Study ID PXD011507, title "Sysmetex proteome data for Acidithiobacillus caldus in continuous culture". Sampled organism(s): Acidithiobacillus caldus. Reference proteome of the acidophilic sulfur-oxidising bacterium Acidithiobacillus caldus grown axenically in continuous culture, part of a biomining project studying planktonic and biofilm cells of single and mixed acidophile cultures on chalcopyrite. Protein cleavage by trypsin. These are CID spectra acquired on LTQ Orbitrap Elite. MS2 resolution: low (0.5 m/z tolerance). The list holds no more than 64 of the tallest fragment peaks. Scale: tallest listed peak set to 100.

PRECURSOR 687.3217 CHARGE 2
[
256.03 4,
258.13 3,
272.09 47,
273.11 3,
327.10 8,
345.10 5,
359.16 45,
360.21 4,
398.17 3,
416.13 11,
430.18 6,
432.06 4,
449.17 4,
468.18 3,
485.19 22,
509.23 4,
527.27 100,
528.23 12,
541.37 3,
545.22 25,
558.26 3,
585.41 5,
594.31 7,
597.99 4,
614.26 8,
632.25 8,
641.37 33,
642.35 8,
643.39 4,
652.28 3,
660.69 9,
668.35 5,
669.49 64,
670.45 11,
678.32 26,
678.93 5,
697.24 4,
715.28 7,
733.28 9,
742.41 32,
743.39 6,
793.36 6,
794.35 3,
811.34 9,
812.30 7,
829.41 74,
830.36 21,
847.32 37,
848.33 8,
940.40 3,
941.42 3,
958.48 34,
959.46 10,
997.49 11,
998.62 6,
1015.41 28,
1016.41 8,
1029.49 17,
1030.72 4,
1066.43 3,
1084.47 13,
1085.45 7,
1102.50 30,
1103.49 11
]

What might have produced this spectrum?
1) ADSAAESTNPASPR [confident]

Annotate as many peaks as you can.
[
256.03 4 [b3-H2O],
258.13 3 [n/a],
272.09 47 [y2],
273.11 3 [n/a],
327.10 8 [b4-H2O],
345.10 5 [b4],
359.16 45 [y3],
360.21 4 [y3 isotope],
398.17 3 [b5-H2O],
416.13 11 [b5],
430.18 6 [y4],
432.06 4 [n/a],
449.17 4 [n/a],
468.18 3 [n/a],
485.19 22 [n/a],
509.23 4 [y5-H2O],
527.27 100 [y5],
528.23 12 [y5 isotope],
541.37 3 [n/a],
545.22 25 [b6],
558.26 3 [n/a],
585.41 5 [n/a],
594.31 7 [y12 2+],
597.99 4 [n/a],
614.26 8 [b7-H2O],
632.25 8 [b7],
641.37 33 [y6],
642.35 8 [y6 isotope],
643.39 4 [n/a],
652.28 3 [n/a],
660.69 9 [n/a],
668.35 5 [n/a],
669.49 64 [n/a],
670.45 11 [n/a],
678.32 26 [p-H2O 2+],
678.93 5 [n/a],
697.24 4 [n/a],
715.28 7 [b8-H2O],
733.28 9 [b8],
742.41 32 [y7],
743.39 6 [y7 isotope],
793.36 6 [n/a],
794.35 3 [n/a],
811.34 9 [y8-H2O],
812.30 7 [n/a],
829.41 74 [y8],
830.36 21 [y8 isotope],
847.32 37 [b9],
848.33 8 [b9 isotope],
940.40 3 [y9-H2O],
941.42 3 [y9-NH3],
958.48 34 [y9],
959.46 10 [y9 isotope],
997.49 11 [b11-H2O],
998.62 6 [b11-H2O isotope],
1015.41 28 [b11],
1016.41 8 [b11 isotope],
1029.49 17 [y10],
1030.72 4 [n/a],
1066.43 3 [n/a],
1084.47 13 [b12-H2O],
1085.45 7 [n/a],
1102.50 30 [b12],
1103.49 11 [b12 isotope]
]

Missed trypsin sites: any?
No, none.

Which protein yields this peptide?
Dihydrolipoamide acetyltransferase component of pyruvate dehydrogenase complex (BAE27_02755, A0A1E7YQM2), residues 105 to 118.

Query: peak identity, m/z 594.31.
The signal at m/z 594.31 corresponds to y12 2+, namely the last 12 residues (SAAESTNPASPR), charge 2+.

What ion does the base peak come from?
The ion at m/z 527.27 is y5, corresponding to the last 5 residues (PASPR), charge 1+.